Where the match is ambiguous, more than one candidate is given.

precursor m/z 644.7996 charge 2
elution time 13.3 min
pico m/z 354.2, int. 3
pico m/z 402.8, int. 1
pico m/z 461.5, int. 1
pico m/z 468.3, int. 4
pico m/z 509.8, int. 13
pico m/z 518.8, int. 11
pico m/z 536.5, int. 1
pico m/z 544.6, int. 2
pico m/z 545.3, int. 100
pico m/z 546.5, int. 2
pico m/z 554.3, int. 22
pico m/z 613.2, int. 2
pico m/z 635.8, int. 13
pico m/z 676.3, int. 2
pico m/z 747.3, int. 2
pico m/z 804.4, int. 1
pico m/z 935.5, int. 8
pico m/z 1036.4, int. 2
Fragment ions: y3 354.2 | precursor-18^2 635.8 | b4 676.3 | b5 747.3 | b6 804.4 | b7 935.5 | b8 1036.4
Ranking:
1. (tmt)-C(cam)ASQAGMTAY [90%]
Monoisotopic mass: 1287.5790 Da; Precursor error: +4.3 ppm; Intensity explained: 16%; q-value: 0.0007; Protein match: Calponin-3 (CNN3, Q15417); Species: Homo sapiens; Measured neutral mass: 1287.585 Da; Residues the ladder does not order: C1-Q4, A9-Y10

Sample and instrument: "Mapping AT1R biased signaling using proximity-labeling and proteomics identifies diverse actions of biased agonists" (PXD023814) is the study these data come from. The sample comes from Homo sapiens. Doxycycline-induced AT1R-APEX cells, biotin-phenol/H2O2 labeling, TCA precipitation, streptavidin enrichment, LysC/trypsin on-bead digestion, SL-TMT labeling and pooling, Sep-Pak C18; Orbitrap Fusion / Fusion Lumos LC-MS/MS. The sample: material: cells (streptavidin-enriched proximity-labeled proteins); genotype: doxycycline-inducible AT1R-APEX overexpression; extract: biotin-streptavidin enrichment; method: TMT multiplexed labeling, Orbitrap. The proteins had been digested by trypsin. For these spectra the fragmentation method was CID. Low-resolution MS/MS; allow 0.5 m/z on fragment masses.